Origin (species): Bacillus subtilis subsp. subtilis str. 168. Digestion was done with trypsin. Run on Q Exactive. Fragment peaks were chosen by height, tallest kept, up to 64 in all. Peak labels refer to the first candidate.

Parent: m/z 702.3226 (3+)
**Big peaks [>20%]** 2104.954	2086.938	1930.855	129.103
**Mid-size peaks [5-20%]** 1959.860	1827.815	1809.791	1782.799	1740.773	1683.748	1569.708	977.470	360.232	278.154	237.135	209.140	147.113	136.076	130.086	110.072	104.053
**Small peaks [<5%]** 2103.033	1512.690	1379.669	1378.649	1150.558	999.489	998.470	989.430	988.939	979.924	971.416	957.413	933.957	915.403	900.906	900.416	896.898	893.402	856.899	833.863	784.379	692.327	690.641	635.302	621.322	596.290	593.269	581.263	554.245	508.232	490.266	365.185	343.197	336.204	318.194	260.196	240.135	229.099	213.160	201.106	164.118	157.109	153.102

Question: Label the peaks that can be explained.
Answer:
m/z 147.113: y1 +K
m/z 278.154: y2 +M
m/z 365.185: y3 +S
m/z 593.269: y6 +GNG
m/z 554.245: y10(2+)
m/z 893.402: y16(2+)
m/z 508.232: b4
m/z 621.322: b5 +I
m/z 784.379: b6 +Y
m/z 998.470: b8 +VD
m/z 635.302: b10(2+) +RD
m/z 692.327: b11(2+) +N
m/z 1512.690: b12 +E
m/z 1569.708: b13 +G
m/z 1683.748: b14 +N
m/z 1740.773: b15 +G
m/z 1827.815: b16 +S
m/z 979.924: b17(2+) +M
m/z 129.103: y1-H2O
m/z 130.086: y1-NH3
m/z 1930.855: y17-H2O
m/z 833.863: b14-NH3(2+)
m/z 1809.791: b16-H2O
m/z 971.416: b17-NH3(2+)
m/z 2104.954: prec
m/z 104.053: imm(M)
m/z 136.076: imm(Y)

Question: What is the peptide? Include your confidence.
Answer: RYGMIYVDRDNEGNGSMK
ID confidence: 99%
Not ruled out: nothing close